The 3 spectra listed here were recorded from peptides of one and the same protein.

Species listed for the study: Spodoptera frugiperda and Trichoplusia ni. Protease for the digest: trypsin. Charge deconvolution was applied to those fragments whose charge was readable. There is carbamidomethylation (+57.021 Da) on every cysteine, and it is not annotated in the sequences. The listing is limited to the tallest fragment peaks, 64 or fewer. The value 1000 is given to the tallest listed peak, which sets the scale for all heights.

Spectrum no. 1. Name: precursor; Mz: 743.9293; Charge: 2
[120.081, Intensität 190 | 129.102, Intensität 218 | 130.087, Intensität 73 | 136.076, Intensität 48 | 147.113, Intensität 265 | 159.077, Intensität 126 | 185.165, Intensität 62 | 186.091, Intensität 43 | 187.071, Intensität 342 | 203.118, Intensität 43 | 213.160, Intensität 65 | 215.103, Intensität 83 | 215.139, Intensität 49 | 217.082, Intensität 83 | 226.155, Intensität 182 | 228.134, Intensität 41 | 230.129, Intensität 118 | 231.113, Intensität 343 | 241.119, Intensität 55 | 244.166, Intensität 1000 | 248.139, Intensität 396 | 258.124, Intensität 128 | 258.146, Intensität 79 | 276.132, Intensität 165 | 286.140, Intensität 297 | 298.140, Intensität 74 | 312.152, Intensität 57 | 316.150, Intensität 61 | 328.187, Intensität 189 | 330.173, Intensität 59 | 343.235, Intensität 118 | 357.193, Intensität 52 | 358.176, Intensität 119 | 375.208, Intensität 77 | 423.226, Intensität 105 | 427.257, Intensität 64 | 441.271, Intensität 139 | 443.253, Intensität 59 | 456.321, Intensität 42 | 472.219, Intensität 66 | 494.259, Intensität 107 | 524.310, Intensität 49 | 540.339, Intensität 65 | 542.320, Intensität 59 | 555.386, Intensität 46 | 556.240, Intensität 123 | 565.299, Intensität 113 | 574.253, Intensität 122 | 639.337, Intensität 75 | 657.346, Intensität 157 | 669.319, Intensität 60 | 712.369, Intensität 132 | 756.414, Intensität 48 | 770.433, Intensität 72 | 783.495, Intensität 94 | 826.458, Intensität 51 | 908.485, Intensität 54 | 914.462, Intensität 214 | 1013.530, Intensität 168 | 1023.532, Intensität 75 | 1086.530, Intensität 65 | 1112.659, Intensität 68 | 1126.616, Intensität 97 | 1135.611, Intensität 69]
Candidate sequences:
#1 QFVDTILDVLVPK | 99%
Peak identities: 120.081 = immonium F, 129.102 = y1-H2O, 130.087 = y1-NH3, 147.113 = y1, 185.165 = VL-CO internal, 213.160 = VL internal, 215.103 = VD internal, 215.139 = TI internal, 217.082 = DT internal, 226.155 = y2-H2O, 244.166 = y2, 248.139 = a2, 258.124 = b2-H2O, 276.132 = b2, 298.140 = VDT-H2O internal, 316.150 = VDT internal, 328.187 = LDV internal, 343.235 = y3, 357.193 = b3-H2O, 358.176 = b3-NH3, 375.208 = b3, 427.257 = DVLV internal, 441.271 = ILDV internal, 443.253 = DTIL internal, 456.321 = y4, 472.219 = b4-H2O, 555.386 = y5, 574.253 = b5-NH3, 783.495 = y7, 914.462 = b8-H2O, 1013.530 = b9-H2O, 1112.659 = y10, 1126.616 = b10-H2O

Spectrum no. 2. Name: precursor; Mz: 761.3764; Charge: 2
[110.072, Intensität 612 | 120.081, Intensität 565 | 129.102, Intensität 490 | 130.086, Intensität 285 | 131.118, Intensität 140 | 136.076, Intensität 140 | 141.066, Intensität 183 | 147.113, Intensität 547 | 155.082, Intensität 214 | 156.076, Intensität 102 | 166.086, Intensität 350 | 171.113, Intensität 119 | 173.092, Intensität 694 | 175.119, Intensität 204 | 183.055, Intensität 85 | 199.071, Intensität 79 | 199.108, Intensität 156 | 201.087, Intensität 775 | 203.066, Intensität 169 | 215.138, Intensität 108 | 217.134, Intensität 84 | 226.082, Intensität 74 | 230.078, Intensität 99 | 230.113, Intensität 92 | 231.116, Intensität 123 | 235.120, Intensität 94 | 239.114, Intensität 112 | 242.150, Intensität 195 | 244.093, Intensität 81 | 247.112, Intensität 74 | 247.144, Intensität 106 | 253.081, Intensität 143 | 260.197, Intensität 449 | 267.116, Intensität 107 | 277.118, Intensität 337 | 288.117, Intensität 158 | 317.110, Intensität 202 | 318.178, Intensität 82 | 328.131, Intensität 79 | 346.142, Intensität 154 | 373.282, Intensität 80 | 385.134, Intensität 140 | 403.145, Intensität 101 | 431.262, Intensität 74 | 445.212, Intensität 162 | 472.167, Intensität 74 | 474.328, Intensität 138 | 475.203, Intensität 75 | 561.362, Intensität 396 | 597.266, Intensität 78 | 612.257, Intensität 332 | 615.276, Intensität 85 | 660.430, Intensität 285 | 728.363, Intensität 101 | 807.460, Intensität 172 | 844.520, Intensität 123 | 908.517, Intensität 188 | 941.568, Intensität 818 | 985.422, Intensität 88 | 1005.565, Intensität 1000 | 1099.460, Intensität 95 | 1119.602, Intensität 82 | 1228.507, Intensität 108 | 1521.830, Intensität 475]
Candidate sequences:
#1 AESDNPTM[+15.9949]VSTILK | 99%
Peak identities: 129.102 = y1-H2O, 130.086 = y1-NH3, 147.113 = y1, 173.092 = a2, 201.087 = b2, 260.197 = y2, 288.117 = b3, 317.110 = SDN internal, 328.131 = PTM[+15.9949]-H2O internal, 346.142 = PTM[+15.9949] internal, 373.282 = y3, 385.134 = b4-H2O, 403.145 = b4, 445.212 = PTM[+15.9949]V internal, 474.328 = y4, 561.362 = y5, 660.430 = y6, 807.460 = y7, 908.517 = y8, 941.568 = y9-CH4SO, 1005.565 = y9, 1119.602 = y10

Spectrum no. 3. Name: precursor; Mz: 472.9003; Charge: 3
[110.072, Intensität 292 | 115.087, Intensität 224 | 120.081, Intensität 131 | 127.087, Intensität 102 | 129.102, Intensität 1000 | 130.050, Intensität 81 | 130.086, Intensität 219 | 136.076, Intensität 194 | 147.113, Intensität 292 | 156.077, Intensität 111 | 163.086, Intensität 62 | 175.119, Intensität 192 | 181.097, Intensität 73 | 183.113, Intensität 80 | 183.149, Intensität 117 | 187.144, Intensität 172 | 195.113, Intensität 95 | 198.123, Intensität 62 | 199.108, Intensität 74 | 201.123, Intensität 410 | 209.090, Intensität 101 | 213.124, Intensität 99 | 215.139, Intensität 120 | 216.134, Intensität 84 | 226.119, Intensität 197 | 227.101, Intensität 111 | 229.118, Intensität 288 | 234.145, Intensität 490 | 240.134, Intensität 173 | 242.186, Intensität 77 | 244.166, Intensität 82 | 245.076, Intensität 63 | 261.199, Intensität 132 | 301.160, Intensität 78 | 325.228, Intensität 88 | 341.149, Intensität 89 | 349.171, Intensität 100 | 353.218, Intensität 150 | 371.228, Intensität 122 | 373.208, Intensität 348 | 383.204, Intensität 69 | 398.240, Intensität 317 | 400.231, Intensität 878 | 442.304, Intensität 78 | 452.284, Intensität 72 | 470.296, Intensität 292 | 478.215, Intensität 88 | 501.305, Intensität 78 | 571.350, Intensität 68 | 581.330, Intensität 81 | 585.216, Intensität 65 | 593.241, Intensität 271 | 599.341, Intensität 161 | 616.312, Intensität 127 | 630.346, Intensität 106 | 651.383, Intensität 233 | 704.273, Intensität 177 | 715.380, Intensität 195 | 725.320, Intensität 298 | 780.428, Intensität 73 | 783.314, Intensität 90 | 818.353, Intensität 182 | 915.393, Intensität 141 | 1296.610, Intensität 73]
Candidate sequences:
#1 KLEVEPQDEDSK | 99%
Peak identities: 129.102 = y1-H2O, 130.086 = y1-NH3, 147.113 = y1, 216.134 = y2-H2O, 234.145 = y2, 242.186 = b2, 349.171 = y3, 353.218 = b3-H2O, 371.228 = b3, 442.304 = a4, 452.284 = b4-H2O, 470.296 = b4, 478.215 = y4, 581.330 = b5-H2O, 585.216 = PQDED internal, 593.241 = y5, 599.341 = b5, 704.273 = y6-NH3, 818.353 = y7

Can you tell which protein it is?
Serine/threonine-protein kinase TOR (LOC118271657, A0A2H1WT43, Spodoptera frugiperda).